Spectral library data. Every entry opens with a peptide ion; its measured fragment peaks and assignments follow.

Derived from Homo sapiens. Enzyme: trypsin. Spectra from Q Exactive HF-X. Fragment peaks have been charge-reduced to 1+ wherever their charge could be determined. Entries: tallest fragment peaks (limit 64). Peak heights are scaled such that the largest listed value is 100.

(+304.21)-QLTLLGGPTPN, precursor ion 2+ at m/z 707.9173
115.087 (int. 1)
116.071 (int. 1)
153.103 (int. 2)
155.082 (int. 4) [internal GP]
171.113 (int. 11) [internal LG]
181.097 (int. 6) [internal PT-H2O]
199.108 (int. 5) [internal PT]
209.092 (int. 3)
210.124 (int. 1)
212.103 (int. 3) [y2-H2O]
213.087 (int. 13) [y2-NH3]
228.135 (int. 2) [internal LGG]
230.114 (int. 100) [y2]
230.171 (int. 2)
238.119 (int. 2) [internal GPT-H2O]
256.129 (int. 3) [internal GPT]
268.127 (int. 2)
285.156 (int. 1)
295.141 (int. 2)
300.445 (int. 1)
305.214 (int. 2) [intact tag]
313.151 (int. 4) [y3-H2O]
324.206 (int. 1)
331.162 (int. 2) [y3]
341.146 (int. 4)
405.279 (int. 3) [a1]
410.204 (int. 3) [y4-H2O]
433.274 (int. 21) [b1]
518.363 (int. 3) [a2]
546.359 (int. 14) [b2]
603.380 (int. 4)
619.411 (int. 3) [a3]
629.396 (int. 13) [b3-H2O]
647.406 (int. 33) [b3]
716.464 (int. 3)
732.495 (int. 7) [a4]
742.480 (int. 13) [b4-H2O]
760.491 (int. 32) [b4]
845.580 (int. 3) [a5]
873.575 (int. 19) [b5]
930.596 (int. 12) [b6]
959.624 (int. 1) [a7]
987.618 (int. 14) [b7]
1157.722 (int. 1)
Reliability: near certain, 99%

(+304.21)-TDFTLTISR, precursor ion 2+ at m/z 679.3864
110.072 (int. 22)
112.087 (int. 7) [imm. R-NH3]
116.071 (int. 6)
120.081 (int. 14) [imm. F]
136.076 (int. 13)
158.093 (int. 13) [y1-NH3]
159.092 (int. 4)
173.150 (int. 3)
175.119 (int. 68) [y1]
187.144 (int. 4)
215.139 (int. 5)
230.170 (int. 25)
232.177 (int. 3)
233.180 (int. 8)
245.124 (int. 8) [y2-NH3]
262.151 (int. 6) [y2]
298.176 (int. 3)
300.447 (int. 4)
305.214 (int. 22) [intact tag]
321.209 (int. 4)
323.225 (int. 13)
355.125 (int. 11)
375.236 (int. 4) [y3]
388.288 (int. 8)
390.304 (int. 5)
392.248 (int. 4)
406.262 (int. 3) [b1]
411.246 (int. 6)
418.299 (int. 9)
420.242 (int. 5)
426.162 (int. 4)
451.320 (int. 23)
476.283 (int. 4) [y4]
491.316 (int. 6)
521.289 (int. 11) [b2]
552.278 (int. 6)
589.367 (int. 4) [y5]
639.359 (int. 4)
668.359 (int. 9) [b3]
751.396 (int. 7) [b4-H2O]
769.406 (int. 13) [b4]
786.428 (int. 4)
793.455 (int. 5)
806.440 (int. 6)
819.473 (int. 5) [y7-H2O]
837.484 (int. 47) [y7]
882.490 (int. 6) [b5]
952.509 (int. 6) [y8]
965.529 (int. 6) [b6-H2O]
983.535 (int. 5) [b6]
1128.606 (int. 5)
1139.601 (int. 7)
1157.613 (int. 11)
1158.705 (int. 7)
1178.693 (int. 5)
1179.616 (int. 4)
1184.630 (int. 30)
1196.641 (int. 31)
1199.644 (int. 15)
1202.650 (int. 100)
1230.641 (int. 7)
1257.773 (int. 5)
1313.742 (int. 3)
1357.766 (int. 45) [p]
Reliability: near certain, 99%

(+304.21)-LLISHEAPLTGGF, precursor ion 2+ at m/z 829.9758
110.072 (int. 84) [imm. H]
120.081 (int. 38) [imm. F]
136.076 (int. 11)
141.102 (int. 5) [internal AP-CO]
156.077 (int. 11)
159.076 (int. 5) [internal TG]
166.086 (int. 4) [y1]
167.082 (int. 4)
169.097 (int. 5) [internal AP]
175.119 (int. 27)
183.149 (int. 22) [internal PL-CO]
185.092 (int. 4)
187.144 (int. 5) [internal LT-CO]
197.128 (int. 4) [internal LT-H2O]
211.144 (int. 19) [internal PL]
215.139 (int. 8) [internal LT]
216.098 (int. 7) [internal TGG]
223.108 (int. 13) [y2]
225.098 (int. 4) [internal SH]
227.103 (int. 6)
230.170 (int. 20)
232.177 (int. 4)
233.180 (int. 7)
235.119 (int. 11)
239.114 (int. 4)
253.129 (int. 9)
280.129 (int. 6) [y3]
288.203 (int. 7)
294.181 (int. 6) [internal PLT-H2O]
300.445 (int. 11)
305.214 (int. 21) [intact tag]
312.192 (int. 9) [internal PLT]
323.225 (int. 37)
348.256 (int. 15)
369.213 (int. 4) [internal PLTG]
381.176 (int. 9) [y4]
388.288 (int. 5)
390.304 (int. 5) [a1]
408.224 (int. 5)
418.298 (int. 23) [b1]
420.241 (int. 4)
420.785 (int. 10)
425.179 (int. 4) [internal SHEA]
425.777 (int. 18)
451.320 (int. 36)
525.816 (int. 4) [b7-H2O(2+)]
531.288 (int. 4)
531.383 (int. 31) [b2]
564.333 (int. 4)
573.304 (int. 4) [y6-H2O]
591.315 (int. 14) [y6]
644.467 (int. 30) [b3]
651.426 (int. 26)
677.415 (int. 7)
713.489 (int. 15) [b4-H2O]
731.500 (int. 46) [b4]
759.377 (int. 5)
840.563 (int. 6) [a5]
850.548 (int. 4) [b5-H2O]
868.558 (int. 32) [b5]
969.606 (int. 23) [a6]
997.601 (int. 100) [b6]
1068.638 (int. 58) [b7]
1165.693 (int. 13) [b8]
Reliability: near certain, 99%

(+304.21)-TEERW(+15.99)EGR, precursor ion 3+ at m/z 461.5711
110.072 (int. 60)
112.087 (int. 27) [imm. R-NH3]
113.071 (int. 12)
114.056 (int. 9)
115.087 (int. 19)
116.071 (int. 15)
118.062 (int. 8)
120.081 (int. 11)
123.258 (int. 7)
136.076 (int. 14)
158.093 (int. 31) [y1-NH3]
159.076 (int. 9)
174.953 (int. 7)
175.087 (int. 21)
175.119 (int. 58) [y1]
200.502 (int. 8)
210.588 (int. 23)
210.596 (int. 33)
217.083 (int. 10)
217.469 (int. 8)
221.170 (int. 8)
230.171 (int. 7)
232.141 (int. 78) [y2]
284.976 (int. 8)
300.447 (int. 16)
305.214 (int. 54) [intact tag]
323.226 (int. 41)
337.899 (int. 15)
337.978 (int. 8)
360.183 (int. 10) [y5(2+)]
360.684 (int. 18)
361.183 (int. 21) [y3]
365.865 (int. 11)
383.875 (int. 12)
388.289 (int. 17)
390.303 (int. 13)
391.307 (int. 17)
406.264 (int. 13) [b1]
418.297 (int. 17)
419.302 (int. 53)
424.704 (int. 22) [y6(2+)]
425.206 (int. 23) [y6(2+)+i]
444.155 (int. 21)
444.264 (int. 23)
451.322 (int. 14)
535.306 (int. 19) [b2]
563.258 (int. 35) [y4]
699.879 (int. 9)
710.730 (int. 8)
832.378 (int. 15)
854.701 (int. 9)
961.421 (int. 23)
997.445 (int. 9)
1205.545 (int. 52)
1222.567 (int. 65)
1226.578 (int. 100)
Reliability: very likely, 90%

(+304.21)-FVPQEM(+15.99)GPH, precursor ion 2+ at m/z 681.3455
110.072 (int. 33) [imm. H]
115.087 (int. 7)
116.071 (int. 3)
155.082 (int. 6) [internal GP]
156.077 (int. 59) [y1]
166.061 (int. 3)
175.119 (int. 9)
198.124 (int. 3) [internal PQ-CO]
207.124 (int. 8)
216.098 (int. 9)
226.119 (int. 18) [internal PQ]
230.170 (int. 10)
231.124 (int. 5)
232.177 (int. 3)
233.180 (int. 5)
235.119 (int. 34) [y2-H2O]
251.114 (int. 4)
253.130 (int. 44) [y2]
273.119 (int. 4)
275.114 (int. 4)
292.140 (int. 5) [y3-H2O]
300.444 (int. 3)
305.214 (int. 15) [intact tag]
310.151 (int. 29) [y3]
323.225 (int. 5)
355.162 (int. 21) [internal PQE]
365.158 (int. 2)
393.189 (int. 26) [y4-CH4SO]
417.297 (int. 3)
424.288 (int. 20) [a1]
438.199 (int. 7)
451.319 (int. 3)
452.284 (int. 68) [b1]
454.228 (int. 3) [internal VPQE]
457.187 (int. 9) [y4]
487.263 (int. 3)
495.220 (int. 5)
502.198 (int. 4) [internal PQEM(+15.99)]
504.221 (int. 9)
522.232 (int. 9) [y5-CH4SO]
523.357 (int. 17) [a2]
551.352 (int. 100) [b2]
586.230 (int. 2) [y5]
610.284 (int. 3)
633.262 (int. 3)
712.306 (int. 4)
729.332 (int. 6)
747.343 (int. 56) [y7-CH4SO]
748.469 (int. 4) [a4]
776.464 (int. 14) [b4]
793.329 (int. 3) [y7-H2O]
811.341 (int. 11) [y7]
846.411 (int. 8) [y8-CH4SO]
863.428 (int. 4)
877.512 (int. 5) [a5]
905.508 (int. 12) [b5]
976.512 (int. 3)
988.545 (int. 4) [b6-CH4SO]
1045.564 (int. 8) [b7-CH4SO]
1122.545 (int. 3)
1136.550 (int. 12)
1141.565 (int. 18)
1211.651 (int. 9)
1297.688 (int. 18)
Reliability: near certain, 99%

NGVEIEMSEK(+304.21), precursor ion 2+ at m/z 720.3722
110.072 (int. 4)
144.077 (int. 16) [a2]
157.097 (int. 10) [internal GV]
166.098 (int. 3)
172.072 (int. 94) [b2]
175.119 (int. 6)
185.092 (int. 3)
197.129 (int. 12)
201.124 (int. 3) [internal VE-CO]
209.092 (int. 3)
210.036 (int. 3)
210.043 (int. 3)
212.103 (int. 11)
215.139 (int. 16) [internal EI-CO]
225.123 (int. 7) [internal EI-H2O]
226.083 (int. 2)
226.119 (int. 18)
229.118 (int. 15) [internal VE]
230.170 (int. 19)
232.177 (int. 4)
233.096 (int. 3)
233.180 (int. 5)
236.103 (int. 4)
240.134 (int. 4)
243.134 (int. 14) [internal EI]
243.146 (int. 17) [a3]
244.093 (int. 3)
253.130 (int. 10) [b3-H2O]
254.114 (int. 27) [b3-NH3]
271.140 (int. 100) [b3]
286.140 (int. 9) [internal GVE]
300.442 (int. 3)
301.114 (int. 4)
305.214 (int. 17) [intact tag]
309.156 (int. 3)
323.224 (int. 10)
337.151 (int. 7)
339.202 (int. 4)
354.164 (int. 4) [internal EIE-H2O]
355.161 (int. 7)
365.146 (int. 5)
372.176 (int. 3) [internal EIE]
372.189 (int. 3) [a4]
382.172 (int. 9) [b4-H2O]
383.156 (int. 15) [b4-NH3]
388.288 (int. 8)
400.183 (int. 34) [b4]
450.236 (int. 3)
451.320 (int. 55) [y1]
468.245 (int. 4)
484.206 (int. 3)
525.231 (int. 2)
548.372 (int. 4)
562.353 (int. 4) [y2-H2O]
580.363 (int. 25) [y2]
637.366 (int. 3)
649.385 (int. 4) [y3-H2O]
667.395 (int. 59) [y3]
780.425 (int. 3) [y4-H2O]
798.436 (int. 42) [y4]
909.467 (int. 10) [y5-H2O]
927.479 (int. 37) [y5]
1040.563 (int. 14) [y6]
1169.605 (int. 9) [y7]
Reliability: near certain, 99%